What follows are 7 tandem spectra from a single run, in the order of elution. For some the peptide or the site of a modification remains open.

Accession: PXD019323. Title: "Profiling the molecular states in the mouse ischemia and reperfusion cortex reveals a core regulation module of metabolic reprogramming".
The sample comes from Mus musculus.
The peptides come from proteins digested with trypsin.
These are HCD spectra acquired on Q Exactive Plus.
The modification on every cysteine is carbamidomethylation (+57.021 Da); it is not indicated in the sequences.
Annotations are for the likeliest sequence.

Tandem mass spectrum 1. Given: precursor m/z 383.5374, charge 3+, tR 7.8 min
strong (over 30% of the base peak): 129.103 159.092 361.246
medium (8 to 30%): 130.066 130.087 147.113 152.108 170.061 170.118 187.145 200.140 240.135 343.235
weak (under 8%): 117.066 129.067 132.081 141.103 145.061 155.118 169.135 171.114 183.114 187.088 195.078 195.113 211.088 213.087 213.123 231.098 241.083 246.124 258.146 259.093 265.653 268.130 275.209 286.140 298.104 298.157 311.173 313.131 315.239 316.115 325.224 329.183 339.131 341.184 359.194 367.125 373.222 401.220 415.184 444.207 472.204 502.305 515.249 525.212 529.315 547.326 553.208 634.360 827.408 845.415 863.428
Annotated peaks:
147.113 y1 +K
361.246 y2 +K[+86.0368]
547.326 y3 +W
634.360 y4 +S
200.140 b2 +AK
329.183 b3 +E
515.249 b5 +EG
129.103 y1-H2O
130.087 y1-NH3
343.235 y2-H2O
529.315 y3-H2O
265.653 y3-NH3++
183.114 b2-NH3
311.173 b3-H2O
298.104 internal EEG-H2O
316.115 internal EEG
159.092 imm. W
Putative IDs:
1. AKEEGSWK[+86.0368]K (prob. 0.90)
Error: +2.6 ppm
Matched intensity: 55%

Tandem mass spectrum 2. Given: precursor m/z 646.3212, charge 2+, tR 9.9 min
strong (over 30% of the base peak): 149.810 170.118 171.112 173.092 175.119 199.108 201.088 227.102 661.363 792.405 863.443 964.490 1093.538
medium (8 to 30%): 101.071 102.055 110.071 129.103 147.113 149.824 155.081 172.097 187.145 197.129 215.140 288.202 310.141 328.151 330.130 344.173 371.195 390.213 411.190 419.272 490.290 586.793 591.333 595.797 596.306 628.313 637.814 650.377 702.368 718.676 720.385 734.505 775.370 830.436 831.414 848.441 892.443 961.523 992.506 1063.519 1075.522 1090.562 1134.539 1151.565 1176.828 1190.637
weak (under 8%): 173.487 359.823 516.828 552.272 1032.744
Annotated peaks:
175.119 y1 +R
390.213 y3 +SQ
661.363 y5 +GK[+86.0368]
792.405 y6 +M
863.443 y7 +A
964.490 y8 +T
1093.538 y9 +E
595.797 y10++ +P
199.108 b2 +TP
328.151 b3 +E
1075.522 y9-H2O
586.793 y10-H2O++
310.141 b3-H2O
411.190 b4-H2O
171.112 a2
637.814 precursor-NH3++
155.081 internal TA-H2O
173.092 internal TA
227.102 internal PE
101.071 imm. Q
102.055 imm. E
Putative IDs:
1. TPETAMGK[+86.0368]SQR (prob. 0.90)
Error: +3.1 ppm
Matched intensity: 55%

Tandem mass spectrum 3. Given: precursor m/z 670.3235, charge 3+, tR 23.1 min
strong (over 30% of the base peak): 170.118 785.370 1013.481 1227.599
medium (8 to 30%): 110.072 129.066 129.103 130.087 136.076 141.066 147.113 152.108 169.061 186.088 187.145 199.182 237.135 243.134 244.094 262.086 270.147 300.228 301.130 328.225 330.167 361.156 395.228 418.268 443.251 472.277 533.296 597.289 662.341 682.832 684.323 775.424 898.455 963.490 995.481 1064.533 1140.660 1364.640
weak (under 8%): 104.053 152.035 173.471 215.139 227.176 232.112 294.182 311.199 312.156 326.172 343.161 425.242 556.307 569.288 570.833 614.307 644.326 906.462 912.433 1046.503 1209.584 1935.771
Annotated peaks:
147.113 y1 +K
418.268 y3 +GK[+86.0368]
533.296 y4 +D
662.341 y5 +E
775.424 y6 +L
906.462 y7 +M
963.490 y8 +G
1064.533 y9 +T
1227.599 y10 +Y
614.307 y10++
682.832 y11++ +H
912.433 y15++
186.088 b2 +GQ
129.103 y1-H2O
130.087 y1-NH3
644.326 y5-H2O
1209.584 y10-H2O
169.061 b2-NH3
361.156 internal TCV
104.053 imm. M
110.072 imm. H
136.076 imm. Y
Putative IDs:
1. GQTCVVHYTGMLEDGK[+86.0368]K (prob. 0.85)
2. other (prob. 0.15)
Error: +4.6 ppm
Matched intensity: 35%

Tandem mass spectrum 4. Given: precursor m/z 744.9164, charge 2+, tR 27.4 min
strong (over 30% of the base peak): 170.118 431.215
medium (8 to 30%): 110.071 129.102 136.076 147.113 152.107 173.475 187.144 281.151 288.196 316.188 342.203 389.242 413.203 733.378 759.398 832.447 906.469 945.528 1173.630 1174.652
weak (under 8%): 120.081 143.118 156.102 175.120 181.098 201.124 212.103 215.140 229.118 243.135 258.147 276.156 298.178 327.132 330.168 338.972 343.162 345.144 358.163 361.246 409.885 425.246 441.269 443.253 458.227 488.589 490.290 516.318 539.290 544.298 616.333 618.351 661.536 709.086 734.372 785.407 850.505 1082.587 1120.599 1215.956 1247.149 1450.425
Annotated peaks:
147.113 y1 +K
276.156 y2 +E
389.242 y3 +I
490.290 y4 +T
618.351 y5 +Q
733.378 y6 +D
832.447 y7 +V
945.528 y8 +I
1173.630 y10 +DL
316.188 b2 +TK[+86.0368]
431.215 b3 +D
544.298 b4 +L
129.102 y1-H2O
258.147 y2-H2O
298.178 b2-H2O
413.203 b3-H2O
1082.587 b9-H2O
288.196 a2
327.132 internal DQT-H2O
342.203 internal DLI
343.162 internal VDQ
345.144 internal DQT
441.269 internal DLIV
443.253 internal K[+86.0368]DL
458.227 internal DQTI
Putative IDs:
1. TK[+86.0368]DLIVDQTIEK (prob. 0.85)
2. TK[+86.0368]DLLVDQTIEK (prob. 0.05)
Error: +6.7 ppm
Matched intensity: 41%

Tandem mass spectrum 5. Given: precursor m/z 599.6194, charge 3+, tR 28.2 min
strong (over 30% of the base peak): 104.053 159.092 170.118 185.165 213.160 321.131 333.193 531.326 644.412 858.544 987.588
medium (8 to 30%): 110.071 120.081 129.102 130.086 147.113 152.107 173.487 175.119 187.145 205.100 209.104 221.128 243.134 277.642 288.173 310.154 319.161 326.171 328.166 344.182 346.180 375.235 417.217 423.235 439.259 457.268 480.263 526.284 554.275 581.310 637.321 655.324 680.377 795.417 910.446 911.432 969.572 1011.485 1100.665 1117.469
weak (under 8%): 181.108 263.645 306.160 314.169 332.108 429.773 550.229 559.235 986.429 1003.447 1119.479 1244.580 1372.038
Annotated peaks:
147.113 y1 +K
333.193 y2 +W
480.263 y3 +F
581.310 y4 +T
680.377 y5 +V
1011.485 y8 +TDD
346.180 b2 +MK[+86.0368]
417.217 b3 +A
554.275 b4 +H
277.642 b4++
655.324 b5 +T
328.166 b5++
1117.469 b9
559.235 b9++
129.102 y1-H2O
130.086 y1-NH3
637.321 b5-H2O
319.161 b5-H2O++
550.229 b9-H2O++
526.284 a4
310.154 internal AHT
332.108 internal TDD
423.235 internal K[+86.0368]AH
104.053 imm. M
110.071 imm. H
120.081 imm. F
159.092 imm. W
Putative IDs:
1. MK[+86.0368]AHTMTDDVTFWK (prob. 0.80)
2. other (prob. 0.20)

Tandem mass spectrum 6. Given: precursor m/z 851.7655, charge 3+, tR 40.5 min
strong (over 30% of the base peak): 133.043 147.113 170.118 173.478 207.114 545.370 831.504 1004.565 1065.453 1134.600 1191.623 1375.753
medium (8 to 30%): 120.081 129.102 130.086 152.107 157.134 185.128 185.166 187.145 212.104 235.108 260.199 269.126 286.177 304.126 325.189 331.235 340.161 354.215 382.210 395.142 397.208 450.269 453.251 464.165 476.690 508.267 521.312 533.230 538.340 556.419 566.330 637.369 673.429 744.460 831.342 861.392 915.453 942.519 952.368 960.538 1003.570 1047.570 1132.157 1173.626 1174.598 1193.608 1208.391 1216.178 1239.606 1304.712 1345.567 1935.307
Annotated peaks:
147.113 y1 +K
260.199 y2 +L
331.235 y3 +A
545.370 y4 +K[+86.0368]
673.429 y5 +Q
744.460 y6 +A
831.504 y7 +S
960.538 y8 +E
1047.570 y9 +S
1134.600 y10 +S
1191.623 y11 +G
1304.712 y12 +I
1375.753 y13 +A
235.108 b2 +SF
395.142 b3 +C
952.368 b9
1065.453 b10 +L
129.102 y1-H2O
130.086 y1-NH3
942.519 y8-H2O
1173.626 y11-H2O
1174.598 y11-NH3
464.165 b4-H2O
207.114 a2
157.134 internal IA-CO
185.128 internal IA
212.104 internal PN
269.126 internal GPN
286.177 internal K[+86.0368]A
325.189 internal PNL
340.161 internal AGPN
382.210 internal GPNL
120.081 imm. F
133.043 imm. C(cam)
Putative IDs:
1. SFCSMAGPNLIAIGSSESAQK[+86.0368]ALK (prob. 0.90)
Error: +5.2 ppm
Matched intensity: 67%

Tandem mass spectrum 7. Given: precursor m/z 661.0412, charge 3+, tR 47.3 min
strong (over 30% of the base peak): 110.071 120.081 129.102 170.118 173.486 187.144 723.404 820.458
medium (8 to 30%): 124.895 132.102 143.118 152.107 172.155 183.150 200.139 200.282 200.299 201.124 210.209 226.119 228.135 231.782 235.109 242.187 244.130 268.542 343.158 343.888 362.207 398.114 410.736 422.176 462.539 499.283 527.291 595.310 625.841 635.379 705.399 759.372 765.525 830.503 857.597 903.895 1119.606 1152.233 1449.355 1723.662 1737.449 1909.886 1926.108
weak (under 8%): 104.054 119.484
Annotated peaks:
132.102 y1 +L
635.379 y5
723.404 b6
362.207 b6++
820.458 b7 +P
410.736 b7++
1119.606 b10 +LAD
705.399 b6-H2O
595.310 internal PPAK[+86.0368]D
120.081 imm. F
Putative IDs:
1. KPPAK[+86.0368]DPLADLNIKDFL (prob. 0.35)
2. other (prob. 0.65)